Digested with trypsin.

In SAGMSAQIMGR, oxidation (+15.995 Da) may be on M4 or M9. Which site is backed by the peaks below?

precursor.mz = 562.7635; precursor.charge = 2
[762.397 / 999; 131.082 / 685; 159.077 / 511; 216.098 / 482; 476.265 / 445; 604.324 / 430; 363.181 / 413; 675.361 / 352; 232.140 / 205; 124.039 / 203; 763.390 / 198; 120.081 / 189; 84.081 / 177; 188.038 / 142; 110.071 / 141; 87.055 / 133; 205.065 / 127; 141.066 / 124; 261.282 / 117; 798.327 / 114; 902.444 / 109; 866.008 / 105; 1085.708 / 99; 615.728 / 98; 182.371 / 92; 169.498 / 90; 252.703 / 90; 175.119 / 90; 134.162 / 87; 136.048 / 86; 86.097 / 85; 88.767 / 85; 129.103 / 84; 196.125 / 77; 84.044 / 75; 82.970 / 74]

The ions y4 at 476.265, y5 at 604.324 and y7 at 762.397 fit M4 and not M9. M4 is the modified position, so the peptide reads SAGM(+15.99)SAQIMGR.

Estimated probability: 0.99
Peak assignments: 84.04 is imm Q-NH3, 86.10 is imm L/I, 131.08 is a2, 141.07 is b2-H2O, 159.08 is b2, 175.12 is y1, 205.07 is GM(+15.99) internal, 216.10 is b3, 232.14 is y2, 363.18 is y3, 476.27 is y4, 604.32 is y5, 675.36 is y6, 762.40 is y7